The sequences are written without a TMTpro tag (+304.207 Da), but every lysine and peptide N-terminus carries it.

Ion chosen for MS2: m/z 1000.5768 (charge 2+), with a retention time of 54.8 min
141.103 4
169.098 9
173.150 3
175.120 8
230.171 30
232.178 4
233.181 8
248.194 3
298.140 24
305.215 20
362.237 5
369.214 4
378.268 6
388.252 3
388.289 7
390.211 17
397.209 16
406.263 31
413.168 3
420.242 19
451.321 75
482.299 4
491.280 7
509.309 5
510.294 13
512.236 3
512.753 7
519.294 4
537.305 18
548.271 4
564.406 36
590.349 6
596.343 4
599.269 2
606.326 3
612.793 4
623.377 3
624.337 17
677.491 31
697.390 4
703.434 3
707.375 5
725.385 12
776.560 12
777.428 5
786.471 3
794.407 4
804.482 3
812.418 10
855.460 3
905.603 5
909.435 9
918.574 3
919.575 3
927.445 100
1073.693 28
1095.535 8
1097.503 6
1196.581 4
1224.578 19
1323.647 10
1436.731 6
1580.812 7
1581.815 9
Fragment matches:
- 451.321: y1
- 564.406: y2
- 677.491: y3
- 776.560: y4
- 905.603: y5
- 1073.693: y7
- 406.263: b1
- 537.305: b2
- 624.337: b3
- 725.385: b4
- 812.418: b5
- 927.445: b6
- 1095.535: b8
- 1224.578: b9
- 1323.647: b10
- 1436.731: b11
- 519.294: b2-H2O
- 606.326: b3-H2O
- 707.375: b4-H2O
- 794.407: b5-H2O
- 909.435: b6-H2O
- 378.268: a1
- 509.309: a2
- 596.343: a3
- 697.390: a4
- 1196.581: a9
- 141.103: int PA-CO
- 169.098: int PA
- 298.140: int PAE
- 397.209: int PAEV
- 413.168: int DPAE
- 510.294: int PAEVL
- 623.377: int PAEVLI
- 305.215: tag ion
Proposed peptides:
1. TMSTSDPAEVLIK (90%)
PTMs: only the fixed ones
Precursor mass error: +11.7 ppm
Intensity explained: 74%
Cleavages seen: 11 of 12
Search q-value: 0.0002
Protein match: Protein LYRIC (Mtdh, Q80WJ7)
Position in protein: 489-501
Neutral mass: 1999.139 Da

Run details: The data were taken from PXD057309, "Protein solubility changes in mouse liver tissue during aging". The sample is from Mus musculus. Liver fractions run on short gels, in-gel trypsin digestion, TMT 18-plex labelling, pooled, basic pH reverse-phase offline fractionation, nano C18 acidic LC-MS/MS (90 min) in data-dependent HCD mode. Sample details: run type: fraction series; material: liver; fraction: 40. Proteolytic enzyme: trypsin. Instrument: Orbitrap Exploris 480 (fragmentation by HCD).